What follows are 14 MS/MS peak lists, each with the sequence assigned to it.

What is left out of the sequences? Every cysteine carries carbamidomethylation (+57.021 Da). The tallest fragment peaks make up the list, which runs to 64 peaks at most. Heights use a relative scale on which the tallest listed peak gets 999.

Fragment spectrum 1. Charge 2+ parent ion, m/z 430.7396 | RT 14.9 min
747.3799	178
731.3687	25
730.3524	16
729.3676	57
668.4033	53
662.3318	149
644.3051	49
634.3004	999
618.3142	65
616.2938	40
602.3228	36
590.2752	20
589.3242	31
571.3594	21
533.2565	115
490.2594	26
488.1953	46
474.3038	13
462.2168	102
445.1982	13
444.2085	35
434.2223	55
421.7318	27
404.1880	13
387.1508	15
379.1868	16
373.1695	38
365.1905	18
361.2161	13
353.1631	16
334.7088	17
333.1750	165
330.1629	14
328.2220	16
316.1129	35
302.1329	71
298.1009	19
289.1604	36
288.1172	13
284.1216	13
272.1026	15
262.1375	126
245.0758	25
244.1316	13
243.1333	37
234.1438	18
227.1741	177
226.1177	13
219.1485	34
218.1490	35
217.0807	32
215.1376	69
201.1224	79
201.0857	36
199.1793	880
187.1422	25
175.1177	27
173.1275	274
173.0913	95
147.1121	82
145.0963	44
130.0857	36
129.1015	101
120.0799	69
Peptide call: LITAEADK
Chance of being right: 0.99
Ions assigned: 129.1015: y1-H2O; 130.0857: y1-NH3; 145.0963: internal TA-CO; 147.1121: y1; 173.0913: internal TA; 187.1422: internal IT-CO; 199.1793: a2; 201.0857: internal AE; 215.1376: internal IT; 227.1741: b2; 262.1375: y2; 284.1216: internal TAE-H2O; 298.1009: internal EAD-H2O; 302.1329: internal TAE; 316.1129: internal EAD; 328.2220: b3; 333.1750: y3; 365.1905: y7-H2O++; 373.1695: internal TAEA; 387.1508: internal AEAD; 421.7318: precursor-H2O++; 444.2085: y4-H2O; 462.2168: y4; 533.2565: y5; 616.2938: y6-H2O; 634.3004: y6; 729.3676: y7-H2O; 730.3524: y7-NH3; 747.3799: y7

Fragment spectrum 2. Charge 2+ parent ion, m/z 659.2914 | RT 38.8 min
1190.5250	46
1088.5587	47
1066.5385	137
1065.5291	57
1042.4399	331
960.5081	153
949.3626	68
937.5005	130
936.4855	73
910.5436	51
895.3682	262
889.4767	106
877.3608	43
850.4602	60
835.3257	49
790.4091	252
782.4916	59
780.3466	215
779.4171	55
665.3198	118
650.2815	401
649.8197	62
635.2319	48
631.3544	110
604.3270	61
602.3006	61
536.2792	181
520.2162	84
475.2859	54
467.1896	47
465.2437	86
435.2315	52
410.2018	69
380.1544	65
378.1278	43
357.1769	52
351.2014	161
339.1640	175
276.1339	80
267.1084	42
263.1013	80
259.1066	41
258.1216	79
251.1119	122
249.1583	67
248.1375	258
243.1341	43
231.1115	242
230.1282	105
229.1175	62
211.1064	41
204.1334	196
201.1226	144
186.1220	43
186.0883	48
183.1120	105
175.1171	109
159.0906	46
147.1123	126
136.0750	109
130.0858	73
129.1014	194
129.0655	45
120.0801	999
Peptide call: QFFDDEANFGK
Chance of being right: 0.99
Ions assigned: 120.0801: Imm-F; 129.1014: y1-H2O; 130.0858: y1-NH3; 147.1123: y1; 186.0883: internal AN; 186.1220: y2-H2O; 204.1334: y2; 248.1375: a2; 258.1216: b2-H2O; 259.1066: b2-NH3; 263.1013: internal FD; 276.1339: b2; 351.2014: y3; 378.1278: internal FDD; 465.2437: y4; 520.2162: b4-H2O; 536.2792: y5; 650.2815: precursor-H2O++; 665.3198: y6; 780.3466: y7; 835.3257: b7-H2O; 877.3608: y8-H2O; 895.3682: y8; 949.3626: b8-H2O; 1042.4399: y9

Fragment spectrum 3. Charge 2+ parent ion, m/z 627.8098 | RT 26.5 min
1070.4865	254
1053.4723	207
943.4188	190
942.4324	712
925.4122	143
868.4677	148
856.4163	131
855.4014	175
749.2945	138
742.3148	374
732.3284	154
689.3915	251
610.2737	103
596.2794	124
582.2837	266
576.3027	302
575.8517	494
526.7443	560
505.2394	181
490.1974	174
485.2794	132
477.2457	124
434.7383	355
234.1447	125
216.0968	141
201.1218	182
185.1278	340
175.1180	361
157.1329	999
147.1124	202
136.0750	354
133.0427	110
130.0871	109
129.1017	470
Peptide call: AIQSLCNYASK
Chance of being right: 0.99
Ions assigned: 129.1017: y1-H2O; 130.0871: y1-NH3; 133.0427: Imm-C(cam); 136.0750: Imm-Y; 147.1124: y1; 157.1329: a2; 185.1278: b2; 201.1218: internal SL; 216.0968: internal QS; 234.1447: y2; 526.7443: y9-H2O++; 582.2837: y5; 742.3148: y6; 855.4014: y7; 925.4122: y8-NH3; 942.4324: y8; 1053.4723: y9-NH3; 1070.4865: y9

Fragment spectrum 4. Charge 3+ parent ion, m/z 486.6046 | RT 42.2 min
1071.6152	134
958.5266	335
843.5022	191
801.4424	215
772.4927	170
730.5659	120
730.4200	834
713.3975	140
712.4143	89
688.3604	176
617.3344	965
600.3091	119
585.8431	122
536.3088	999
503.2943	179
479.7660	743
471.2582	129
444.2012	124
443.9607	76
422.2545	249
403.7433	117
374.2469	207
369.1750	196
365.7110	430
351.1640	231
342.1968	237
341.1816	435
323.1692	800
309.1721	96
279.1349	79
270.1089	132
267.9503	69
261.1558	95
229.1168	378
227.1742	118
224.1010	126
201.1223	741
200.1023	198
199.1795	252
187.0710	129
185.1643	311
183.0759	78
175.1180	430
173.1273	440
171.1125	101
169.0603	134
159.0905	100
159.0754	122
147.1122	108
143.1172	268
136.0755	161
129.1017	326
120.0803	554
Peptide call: EGTVIDIINEAKR
Chance of being right: 0.99
Ions assigned: 159.0754: a2; 169.0603: b2-H2O; 173.1273: internal TV-CO; 175.1180: y1; 187.0710: b2; 199.1795: internal II-CO; 201.1223: internal TV; 227.1742: internal II; 229.1168: internal ID; 270.1089: b3-H2O; 309.1721: y5++; 365.7110: y6++; 369.1750: b4-H2O; 374.2469: y3; 422.2545: y7++; 471.2582: y8-NH3++; 479.7660: y8++; 503.2943: y4; 536.3088: y9++; 585.8431: y10++; 600.3091: y5-NH3; 617.3344: y5; 712.4143: y6-H2O; 713.3975: y6-NH3; 730.4200: y6; 843.5022: y7; 958.5266: y8; 1071.6152: y9

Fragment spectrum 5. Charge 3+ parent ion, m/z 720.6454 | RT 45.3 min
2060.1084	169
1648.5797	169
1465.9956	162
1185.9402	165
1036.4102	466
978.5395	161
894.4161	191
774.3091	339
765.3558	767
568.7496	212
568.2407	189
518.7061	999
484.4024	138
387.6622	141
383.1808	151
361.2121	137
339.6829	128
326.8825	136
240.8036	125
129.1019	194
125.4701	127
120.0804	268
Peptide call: HRDDSYFDVMEPCFVDK
Chance of being right: 0.90
Ions assigned: 120.0804: Imm-F; 129.1019: y1-H2O; 361.2121: y3; 383.1808: y6++; 387.6622: b6++; 518.7061: b8++; 568.2407: b9++; 765.3558: y6; 774.3091: b6; 894.4161: y7; 1036.4102: b8

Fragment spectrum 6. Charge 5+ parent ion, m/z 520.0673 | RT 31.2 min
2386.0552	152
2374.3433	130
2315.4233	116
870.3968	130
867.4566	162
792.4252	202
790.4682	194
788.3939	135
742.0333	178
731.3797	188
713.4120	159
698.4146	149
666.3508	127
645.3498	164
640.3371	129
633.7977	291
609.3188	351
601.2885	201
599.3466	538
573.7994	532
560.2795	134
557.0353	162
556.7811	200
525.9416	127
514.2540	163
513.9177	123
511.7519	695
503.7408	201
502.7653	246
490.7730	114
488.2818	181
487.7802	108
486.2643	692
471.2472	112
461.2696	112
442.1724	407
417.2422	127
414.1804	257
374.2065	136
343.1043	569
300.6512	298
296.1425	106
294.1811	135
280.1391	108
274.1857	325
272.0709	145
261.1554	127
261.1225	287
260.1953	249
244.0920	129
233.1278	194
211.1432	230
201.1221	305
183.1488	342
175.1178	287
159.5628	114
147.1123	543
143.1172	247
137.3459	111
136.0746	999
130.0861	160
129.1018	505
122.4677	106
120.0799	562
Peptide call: YPLPQASHQPM[+15.9949]LAAAHNLHNELK
Chance of being right: 0.99
Ions assigned: 129.1018: y1-H2O; 130.0861: y1-NH3; 136.0746: Imm-Y; 147.1123: y1; 233.1278: a2; 260.1953: y2; 261.1225: b2; 280.1391: internal AAH; 374.2065: b3; 502.7653: y8++; 511.7519: b9++; 560.2795: b10++; 573.7994: y10++; 609.3188: y11++; 633.7977: b11++; 640.3371: y5; 867.4566: y7

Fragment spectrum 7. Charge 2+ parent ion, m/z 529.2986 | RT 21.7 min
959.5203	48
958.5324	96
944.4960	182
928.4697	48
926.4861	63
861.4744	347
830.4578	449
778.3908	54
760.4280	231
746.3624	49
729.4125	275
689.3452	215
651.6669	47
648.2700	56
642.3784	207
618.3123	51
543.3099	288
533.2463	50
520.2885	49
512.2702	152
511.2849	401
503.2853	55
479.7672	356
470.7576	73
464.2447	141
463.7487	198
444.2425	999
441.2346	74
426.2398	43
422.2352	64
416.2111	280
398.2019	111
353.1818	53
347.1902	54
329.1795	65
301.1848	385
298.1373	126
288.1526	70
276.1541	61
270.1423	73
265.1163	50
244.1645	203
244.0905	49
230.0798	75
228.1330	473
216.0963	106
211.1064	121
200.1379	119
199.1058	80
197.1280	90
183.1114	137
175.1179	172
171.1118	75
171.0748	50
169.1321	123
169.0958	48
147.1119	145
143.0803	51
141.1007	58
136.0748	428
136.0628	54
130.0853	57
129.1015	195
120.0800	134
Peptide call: INTSVVPAEK
Chance of being right: 0.99
Ions assigned: 129.1015: y1-H2O; 130.0853: y1-NH3; 141.1007: internal PA-CO; 147.1119: y1; 169.0958: internal PA; 169.1321: internal VP-CO; 197.1280: internal VP; 200.1379: a2; 211.1064: b2-NH3; 216.0963: internal NT; 228.1330: b2; 270.1423: internal TSV-H2O; 276.1541: y2; 288.1526: internal TSV; 298.1373: internal PAE; 301.1848: a3; 329.1795: b3; 347.1902: y3; 398.2019: b4-H2O; 416.2111: b4; 444.2425: y4; 463.7487: y9-H2O++; 464.2447: y9-NH3++; 520.2885: precursor-H2O++; 543.3099: y5; 642.3784: y6; 729.4125: y7; 830.4578: y8; 926.4861: y9-H2O; 944.4960: y9

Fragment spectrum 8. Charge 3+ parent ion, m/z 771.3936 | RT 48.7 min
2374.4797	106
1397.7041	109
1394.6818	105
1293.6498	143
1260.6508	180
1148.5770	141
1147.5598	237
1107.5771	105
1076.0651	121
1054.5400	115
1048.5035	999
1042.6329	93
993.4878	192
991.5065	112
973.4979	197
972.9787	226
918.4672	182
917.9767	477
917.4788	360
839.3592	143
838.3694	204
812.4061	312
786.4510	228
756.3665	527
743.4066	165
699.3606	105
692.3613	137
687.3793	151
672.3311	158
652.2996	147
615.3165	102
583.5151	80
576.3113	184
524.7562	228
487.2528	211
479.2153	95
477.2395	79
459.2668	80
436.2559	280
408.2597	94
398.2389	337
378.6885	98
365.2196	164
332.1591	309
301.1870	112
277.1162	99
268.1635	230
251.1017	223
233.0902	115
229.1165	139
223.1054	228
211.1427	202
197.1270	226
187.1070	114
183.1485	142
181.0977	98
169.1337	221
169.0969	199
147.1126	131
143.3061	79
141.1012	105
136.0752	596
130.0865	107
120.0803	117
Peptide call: YSVEPLPEHLVPIADQEYGR
Chance of being right: 0.90
Ions assigned: 136.0752: Imm-Y; 223.1054: a2; 233.0902: b2-H2O; 251.1017: b2; 332.1591: b3-H2O; 479.2153: b4; 524.7562: y9++; 576.3113: internal PEHLV; 652.2996: y5; 687.3793: internal PLPEHL; 699.3606: y12++; 812.4061: y14++; 838.3694: y7; 917.4788: y16++; 917.9767: y16++ iso1; 972.9787: y17-H2O++; 973.4979: y17-NH3++; 1048.5035: y9; 1147.5598: y10; 1260.6508: y11; 1397.7041: y12

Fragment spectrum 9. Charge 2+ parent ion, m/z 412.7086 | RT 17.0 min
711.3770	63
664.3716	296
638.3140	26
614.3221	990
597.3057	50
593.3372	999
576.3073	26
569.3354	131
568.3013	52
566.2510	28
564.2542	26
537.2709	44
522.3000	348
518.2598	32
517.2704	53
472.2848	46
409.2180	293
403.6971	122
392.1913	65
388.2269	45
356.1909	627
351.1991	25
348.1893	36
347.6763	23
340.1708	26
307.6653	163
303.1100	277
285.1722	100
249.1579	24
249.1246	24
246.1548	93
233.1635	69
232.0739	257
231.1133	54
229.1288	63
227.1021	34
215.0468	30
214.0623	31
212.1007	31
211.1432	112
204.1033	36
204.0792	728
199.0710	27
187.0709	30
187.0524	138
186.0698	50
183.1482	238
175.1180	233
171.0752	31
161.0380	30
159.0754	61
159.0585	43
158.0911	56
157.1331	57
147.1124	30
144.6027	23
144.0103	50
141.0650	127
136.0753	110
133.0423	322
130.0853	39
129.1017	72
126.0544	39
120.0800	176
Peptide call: CAALYAR
Chance of being right: 0.99
Ions assigned: 133.0423: a1; 136.0753: Imm-Y; 158.0911: y1-NH3; 175.1180: y1; 204.0792: a2; 214.0623: b2-H2O; 229.1288: y2-NH3; 232.0739: b2; 246.1548: y2; 303.1100: b3; 348.1893: internal ALY; 392.1913: y3-NH3; 403.6971: precursor-H2O++; 409.2180: y3; 522.3000: y4; 576.3073: y5-NH3; 593.3372: y5; 664.3716: y6

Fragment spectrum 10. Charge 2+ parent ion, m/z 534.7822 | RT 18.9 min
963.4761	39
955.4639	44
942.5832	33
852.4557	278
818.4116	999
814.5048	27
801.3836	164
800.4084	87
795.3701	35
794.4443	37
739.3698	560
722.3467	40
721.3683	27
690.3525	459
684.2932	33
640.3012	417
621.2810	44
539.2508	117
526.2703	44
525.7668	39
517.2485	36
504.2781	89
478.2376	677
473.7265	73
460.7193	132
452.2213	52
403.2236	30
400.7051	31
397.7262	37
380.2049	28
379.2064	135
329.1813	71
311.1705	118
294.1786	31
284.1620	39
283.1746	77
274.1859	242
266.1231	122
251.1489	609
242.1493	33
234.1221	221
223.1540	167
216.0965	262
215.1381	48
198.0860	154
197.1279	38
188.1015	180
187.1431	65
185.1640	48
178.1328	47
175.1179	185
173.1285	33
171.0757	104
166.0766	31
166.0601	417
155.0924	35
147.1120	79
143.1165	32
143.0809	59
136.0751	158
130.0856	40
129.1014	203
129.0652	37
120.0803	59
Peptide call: IHQWTEVR
Chance of being right: 0.99
Ions assigned: 175.1179: y1; 223.1540: a2; 251.1489: b2; 266.1231: internal HQ; 274.1859: y2; 379.2064: b3; 400.7051: y6-H2O++; 403.2236: y3; 478.2376: y7++; 504.2781: y4; 526.2703: precursor-NH3++; 690.3525: y5; 795.3701: b6; 801.3836: y6-NH3; 818.4116: y6; 955.4639: y7

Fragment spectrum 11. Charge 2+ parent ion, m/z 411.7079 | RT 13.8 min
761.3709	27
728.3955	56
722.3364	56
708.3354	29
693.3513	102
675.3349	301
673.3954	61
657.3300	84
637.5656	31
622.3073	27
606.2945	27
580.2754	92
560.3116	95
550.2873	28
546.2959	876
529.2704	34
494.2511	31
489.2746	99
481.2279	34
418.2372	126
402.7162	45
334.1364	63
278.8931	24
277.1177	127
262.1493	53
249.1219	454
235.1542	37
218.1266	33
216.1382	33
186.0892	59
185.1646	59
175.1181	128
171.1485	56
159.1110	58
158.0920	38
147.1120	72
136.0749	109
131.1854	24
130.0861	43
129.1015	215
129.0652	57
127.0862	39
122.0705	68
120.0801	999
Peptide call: FEGAGVSR
Chance of being right: 0.99
Ions assigned: 120.0801: Imm-F; 129.0652: internal GA; 158.0920: y1-NH3; 175.1181: y1; 249.1219: a2; 262.1493: y2; 277.1177: b2; 334.1364: b3; 418.2372: y4; 489.2746: y5; 529.2704: y6-NH3; 546.2959: y6; 657.3300: y7-H2O; 675.3349: y7

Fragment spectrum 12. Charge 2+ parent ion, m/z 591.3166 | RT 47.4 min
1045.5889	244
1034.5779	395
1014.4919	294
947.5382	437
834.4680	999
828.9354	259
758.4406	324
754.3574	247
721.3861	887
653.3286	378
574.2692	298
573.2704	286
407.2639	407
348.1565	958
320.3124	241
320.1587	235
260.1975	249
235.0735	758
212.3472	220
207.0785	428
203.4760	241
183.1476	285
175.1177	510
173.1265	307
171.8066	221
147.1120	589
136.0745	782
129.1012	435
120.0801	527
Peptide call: M[+15.9949]SLLNAEFLK
Chance of being right: 0.99
Ions assigned: 120.0801: Imm-F; 129.1012: y1-H2O; 147.1120: y1; 207.0785: a2; 235.0735: b2; 260.1975: y2; 320.1587: a3; 348.1565: b3; 407.2639: y3; 721.3861: y6; 834.4680: y7; 1034.5779: y9

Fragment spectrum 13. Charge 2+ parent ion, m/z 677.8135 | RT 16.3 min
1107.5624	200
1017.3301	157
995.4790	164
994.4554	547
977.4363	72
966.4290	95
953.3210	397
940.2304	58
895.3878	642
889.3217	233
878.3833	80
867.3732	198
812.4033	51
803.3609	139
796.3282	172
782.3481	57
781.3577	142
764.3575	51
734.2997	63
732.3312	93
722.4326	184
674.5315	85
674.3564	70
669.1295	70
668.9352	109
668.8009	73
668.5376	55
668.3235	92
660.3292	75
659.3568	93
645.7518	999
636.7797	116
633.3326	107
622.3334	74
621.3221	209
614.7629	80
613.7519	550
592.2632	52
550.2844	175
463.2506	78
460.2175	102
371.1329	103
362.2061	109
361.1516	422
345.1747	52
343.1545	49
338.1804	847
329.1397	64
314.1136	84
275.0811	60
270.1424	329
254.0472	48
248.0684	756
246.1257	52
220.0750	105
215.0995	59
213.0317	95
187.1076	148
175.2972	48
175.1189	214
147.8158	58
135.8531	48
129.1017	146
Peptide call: SCIVNCASTNTK
Chance of being right: 0.90
Ions assigned: 129.1017: y1-H2O; 220.0750: a2; 248.0684: b2; 345.1747: y3-NH3; 361.1516: b3; 362.2061: y3; 460.2175: b4; 463.2506: y4; 550.2844: y5; 621.3221: y6; 668.8009: precursor-H2O++; 734.2997: b6; 781.3577: y7; 878.3833: y8-NH3; 895.3878: y8; 977.4363: y9-NH3; 994.4554: y9; 1107.5624: y10

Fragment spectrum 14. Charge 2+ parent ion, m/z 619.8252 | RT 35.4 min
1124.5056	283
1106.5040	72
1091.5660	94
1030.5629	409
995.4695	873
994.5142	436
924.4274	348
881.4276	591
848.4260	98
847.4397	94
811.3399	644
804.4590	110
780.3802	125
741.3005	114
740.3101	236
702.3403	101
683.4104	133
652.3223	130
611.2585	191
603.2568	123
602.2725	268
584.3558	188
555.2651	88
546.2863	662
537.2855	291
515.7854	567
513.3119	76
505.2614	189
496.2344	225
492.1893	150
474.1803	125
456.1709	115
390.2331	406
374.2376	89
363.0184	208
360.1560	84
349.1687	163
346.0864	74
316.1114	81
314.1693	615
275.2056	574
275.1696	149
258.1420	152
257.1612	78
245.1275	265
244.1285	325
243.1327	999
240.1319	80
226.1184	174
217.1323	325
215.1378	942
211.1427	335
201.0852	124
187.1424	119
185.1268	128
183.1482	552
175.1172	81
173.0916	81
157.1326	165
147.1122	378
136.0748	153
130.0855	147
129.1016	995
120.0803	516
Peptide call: FPLTQDYVQK
Chance of being right: 0.99
Ions assigned: 120.0803: Imm-F; 129.1016: y1-H2O; 130.0855: y1-NH3; 136.0748: Imm-Y; 147.1122: y1; 217.1323: a2; 245.1275: b2; 257.1612: y2-H2O; 258.1420: y2-NH3; 275.1696: y2; 374.2376: y3; 537.2855: y9-H2O++; 546.2863: y9++; 652.3223: y5; 702.3403: b6; 780.3802: y6; 881.4276: y7; 994.5142: y8; 1091.5660: y9

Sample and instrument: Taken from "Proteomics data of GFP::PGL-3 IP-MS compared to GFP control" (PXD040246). Source organism: Caenorhabditis elegans. Conditions of this sample: material: embryos; treatment: heat stress (26 °C); extract: GFP-Trap immunoprecipitation. Peptides were produced with trypsin as the protease. Instrument: Orbitrap Exploris 480, HCD.